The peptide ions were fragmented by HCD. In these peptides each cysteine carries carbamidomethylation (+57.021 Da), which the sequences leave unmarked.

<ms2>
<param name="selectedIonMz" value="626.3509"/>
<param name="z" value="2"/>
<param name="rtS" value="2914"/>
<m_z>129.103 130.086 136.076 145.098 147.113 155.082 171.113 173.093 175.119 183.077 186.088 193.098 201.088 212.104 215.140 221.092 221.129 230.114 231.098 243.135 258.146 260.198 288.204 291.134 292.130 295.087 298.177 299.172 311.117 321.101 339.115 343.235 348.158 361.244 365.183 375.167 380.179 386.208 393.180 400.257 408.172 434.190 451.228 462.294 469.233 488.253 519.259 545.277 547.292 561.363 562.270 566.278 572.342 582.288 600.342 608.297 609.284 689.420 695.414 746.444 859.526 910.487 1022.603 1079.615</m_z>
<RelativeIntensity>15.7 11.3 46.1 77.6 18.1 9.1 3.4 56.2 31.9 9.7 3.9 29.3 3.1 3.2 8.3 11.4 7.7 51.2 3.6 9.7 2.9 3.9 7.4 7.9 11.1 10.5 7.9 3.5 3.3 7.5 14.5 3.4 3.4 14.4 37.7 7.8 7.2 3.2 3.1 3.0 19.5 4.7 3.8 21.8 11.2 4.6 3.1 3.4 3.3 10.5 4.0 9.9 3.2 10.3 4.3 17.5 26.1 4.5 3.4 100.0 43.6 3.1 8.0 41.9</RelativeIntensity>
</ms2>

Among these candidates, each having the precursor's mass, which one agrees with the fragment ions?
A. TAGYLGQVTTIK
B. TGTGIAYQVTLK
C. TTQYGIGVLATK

Choose A, TAGYLGQVTTIK.

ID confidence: 99%
Fragment annotation: 147.113: y1 +K, 260.198: y2 +I, 361.244: y3 +T, 462.294: y4 +T, 561.363: y5 +V, 689.420: y6 +Q, 746.444: y7 +G, 859.526: y8 +L, 1079.615: y10 +GY, 173.093: b2 +TA, 230.114: b3 +G, 393.180: b4 +Y, 129.103: y1-H2O, 130.086: y1-NH3, 343.235: y3-H2O, 155.082: b2-H2O, 212.104: b3-H2O, 375.167: b4-H2O, 488.253: b5-H2O, 545.277: b6-H2O, 145.098: a2, 365.183: a4, 171.113: LG internal, 186.088: GQ internal, 193.098: GY-CO internal, 215.140: TI internal, 221.092: GY internal, 292.130: AGY internal, 299.172: LGQ internal, 386.208: GQVT internal, 136.076: imm Y